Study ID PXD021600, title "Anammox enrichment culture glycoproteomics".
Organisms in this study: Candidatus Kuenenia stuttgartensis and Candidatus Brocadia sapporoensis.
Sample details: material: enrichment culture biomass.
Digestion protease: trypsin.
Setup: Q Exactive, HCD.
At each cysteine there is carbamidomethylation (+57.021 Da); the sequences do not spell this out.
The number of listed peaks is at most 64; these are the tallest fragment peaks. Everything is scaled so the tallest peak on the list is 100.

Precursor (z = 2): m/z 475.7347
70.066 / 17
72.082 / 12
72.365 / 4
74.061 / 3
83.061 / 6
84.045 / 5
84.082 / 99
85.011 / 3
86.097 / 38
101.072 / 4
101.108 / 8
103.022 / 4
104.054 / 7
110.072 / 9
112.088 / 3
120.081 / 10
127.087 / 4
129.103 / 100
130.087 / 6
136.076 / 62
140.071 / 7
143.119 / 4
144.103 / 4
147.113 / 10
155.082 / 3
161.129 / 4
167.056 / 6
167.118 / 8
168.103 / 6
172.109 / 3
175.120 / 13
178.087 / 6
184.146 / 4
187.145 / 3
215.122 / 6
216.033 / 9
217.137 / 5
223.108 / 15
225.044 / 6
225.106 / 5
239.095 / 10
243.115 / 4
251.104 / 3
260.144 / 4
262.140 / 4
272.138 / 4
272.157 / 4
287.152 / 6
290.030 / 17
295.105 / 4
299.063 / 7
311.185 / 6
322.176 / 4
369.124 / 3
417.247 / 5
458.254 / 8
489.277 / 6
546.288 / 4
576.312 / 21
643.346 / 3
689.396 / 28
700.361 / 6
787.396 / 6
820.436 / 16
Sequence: YSGPEGAQK[Methyl]
Confidence: very weak
Other possibilities: YSGPE[Methyl]GAQK (very weak)
Positional isomers that this scan does not fully resolve.
Assigned peaks, assuming the first:
161.129 y1
417.247 y4
546.288 y5
643.346 y6
322.176 y6++
700.361 y7
787.396 y8
251.104 b2
143.119 y1-H2O
144.103 y1-NH3
272.157 y2-NH3
223.108 a2
70.066 Imm-P
84.045 Imm-E-H2O
101.072 Imm-Q
136.076 Imm-Y